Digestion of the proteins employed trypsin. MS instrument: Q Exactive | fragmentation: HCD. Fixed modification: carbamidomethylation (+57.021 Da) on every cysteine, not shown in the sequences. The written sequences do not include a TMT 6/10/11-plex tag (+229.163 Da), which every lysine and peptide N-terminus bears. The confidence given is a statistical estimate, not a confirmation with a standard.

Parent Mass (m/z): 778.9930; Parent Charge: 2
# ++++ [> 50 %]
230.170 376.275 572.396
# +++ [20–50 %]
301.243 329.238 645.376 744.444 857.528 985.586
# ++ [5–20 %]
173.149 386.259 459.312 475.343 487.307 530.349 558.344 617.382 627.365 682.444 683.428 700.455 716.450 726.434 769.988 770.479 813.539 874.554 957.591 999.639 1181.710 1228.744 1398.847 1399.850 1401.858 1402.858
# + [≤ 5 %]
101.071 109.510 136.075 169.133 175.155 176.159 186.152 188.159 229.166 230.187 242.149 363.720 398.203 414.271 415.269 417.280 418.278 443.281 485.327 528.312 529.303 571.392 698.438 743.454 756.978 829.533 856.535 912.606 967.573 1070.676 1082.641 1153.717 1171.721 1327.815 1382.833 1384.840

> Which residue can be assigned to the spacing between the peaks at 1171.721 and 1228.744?
It works out to 57.023, which fits glycine (G) (residue mass 57.021).

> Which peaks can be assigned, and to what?
y(1): 376.275
y(2): 475.343
y(3): 572.396
y(4): 700.455
y(5): 813.539
y(6): 912.606
y(7): 999.639
y(8): 1070.676
y(9): 1171.721
y(10): 1228.744
b(1): 329.238
b(2): 386.259
b(3): 487.307
b(4): 558.344
b(5): 645.376
b(6): 744.444
b(7): 857.528
b(8): 985.586
b(9): 1082.641
b(10): 1181.710
y(4)-H2O: 682.444
y(4)-NH3: 683.428
y(9)-H2O: 1153.717
b(5)-H2O: 627.365
b(6)-H2O: 726.434
b(8)-H2O: 967.573
a(1): 301.243
a(3): 459.312
a(4): 530.349
a(5): 617.382
a(6): 716.450
a(7): 829.533
a(8): 957.591
prec-H2O(2+): 769.988
prec-NH3(2+): 770.479
internal LQ: 242.149
immonium Q: 101.071
intact tag: 230.170

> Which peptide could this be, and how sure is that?
1) VGTASVLQPVK - firm, 99%

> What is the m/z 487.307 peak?
mz=487.307; ion=b(3); description=the first 3 residues (VGT), charge 1+

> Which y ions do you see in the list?
y1, y2, y3, y4, y5, y6, y7, y8, y9 and y10.

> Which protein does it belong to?
Glutamine-rich 1 (Qrich1, A0A8I6AW46), residues 237 to 247.

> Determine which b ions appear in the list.
b1, b2, b3, b4, b5, b6, b7, b8, b9 and b10.